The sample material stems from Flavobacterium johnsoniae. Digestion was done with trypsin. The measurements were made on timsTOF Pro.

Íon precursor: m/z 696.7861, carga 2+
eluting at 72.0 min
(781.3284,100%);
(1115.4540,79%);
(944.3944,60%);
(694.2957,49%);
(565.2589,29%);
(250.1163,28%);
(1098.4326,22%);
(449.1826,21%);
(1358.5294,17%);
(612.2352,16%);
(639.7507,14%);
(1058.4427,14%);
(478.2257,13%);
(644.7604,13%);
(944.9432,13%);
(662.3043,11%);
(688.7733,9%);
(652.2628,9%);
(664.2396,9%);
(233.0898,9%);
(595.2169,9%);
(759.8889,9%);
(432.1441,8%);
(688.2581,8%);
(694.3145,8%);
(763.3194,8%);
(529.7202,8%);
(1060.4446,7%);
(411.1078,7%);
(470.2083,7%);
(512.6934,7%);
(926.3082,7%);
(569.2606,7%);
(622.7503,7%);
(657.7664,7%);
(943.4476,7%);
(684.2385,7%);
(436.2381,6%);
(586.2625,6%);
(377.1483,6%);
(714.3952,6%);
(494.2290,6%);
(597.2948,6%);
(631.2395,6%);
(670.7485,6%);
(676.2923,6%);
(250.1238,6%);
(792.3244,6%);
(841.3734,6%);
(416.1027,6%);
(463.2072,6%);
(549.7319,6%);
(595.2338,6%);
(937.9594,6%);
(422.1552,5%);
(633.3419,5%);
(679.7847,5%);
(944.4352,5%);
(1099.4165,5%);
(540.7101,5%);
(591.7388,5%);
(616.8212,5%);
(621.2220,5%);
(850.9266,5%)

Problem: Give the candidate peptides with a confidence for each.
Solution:
1. NYGNYSESDSTR - 99%

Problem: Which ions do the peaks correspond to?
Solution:
ion	m/z
a2	250.12
b4-17	432.14
b4	449.18
y4	478.23
y9^2+	529.72
y5	565.26
b5-17	595.22
b5	612.24
y11-17^2+	631.24
y6-18	676.29
y6	694.30
y7-18	763.32
y7	781.33
y8	944.39
y9	1058.44
y10-17	1098.43
b10-18	1099.42
y10	1115.45

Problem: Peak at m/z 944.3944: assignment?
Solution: Identity of m/z 944.3944: y8 - the last 8 residues (YSESDSTR), charge 1+.

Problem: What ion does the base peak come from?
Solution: Peak m/z 781.3284 -> y7: the last 7 residues (SESDSTR), charge 1+.

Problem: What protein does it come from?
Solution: Vitellogenin II (SAMN05444388_102518, A0A1M5JG88), residues 84 to 95.